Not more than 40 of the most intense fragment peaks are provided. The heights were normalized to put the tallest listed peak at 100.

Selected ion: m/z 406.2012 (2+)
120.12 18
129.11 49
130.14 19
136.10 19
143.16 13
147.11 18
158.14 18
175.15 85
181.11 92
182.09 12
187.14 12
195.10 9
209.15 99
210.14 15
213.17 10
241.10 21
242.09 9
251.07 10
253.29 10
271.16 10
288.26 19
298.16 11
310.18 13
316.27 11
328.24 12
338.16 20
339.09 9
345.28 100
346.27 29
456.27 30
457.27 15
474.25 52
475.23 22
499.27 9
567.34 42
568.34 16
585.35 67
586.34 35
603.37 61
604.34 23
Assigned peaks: y_1-17 158.14, y_1 175.15, a_2 181.11, b_2 209.15, y_2 288.26, a_3 310.18, y_3-17 328.24, b_3 338.16, y_3 345.28, y_4 474.25, y_4 M+1 475.23, y_5 603.37, y_5 M+1 604.34
First choice: (-17.03)-QPEEGLR, 99%
Mods: cyclisation to pyroglutamate on the N-terminus | Elemental formula: C34H54N10O13 | Precursor error: +0.8 ppm | Share of listed intensity explained: 54% | Protein: Condensin-2 complex subunit G2 (NCAPG2, Q86XI2) | Location: 972-978 | Taxon: Homo sapiens | Neutral mass: 810.388 Da

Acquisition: The origin of the sample is Homo sapiens. Immunoprecipitated proteins digested on beads; peptides on PepMap C18 trap and 50 cm PepMap C18 column, 4-32% ACN 90 min gradient; Orbitrap Fusion or Fusion Lumos, HCD fragmentation, ion-trap MS2, data-dependent acquisition. Sample details: extract: on-bead tryptic digest of immunoprecipitate; method: Orbitrap Fusion. Protease for the digest: trypsin. Ions fragmented via HCD. MS2 resolution: low (0.5 m/z tolerance).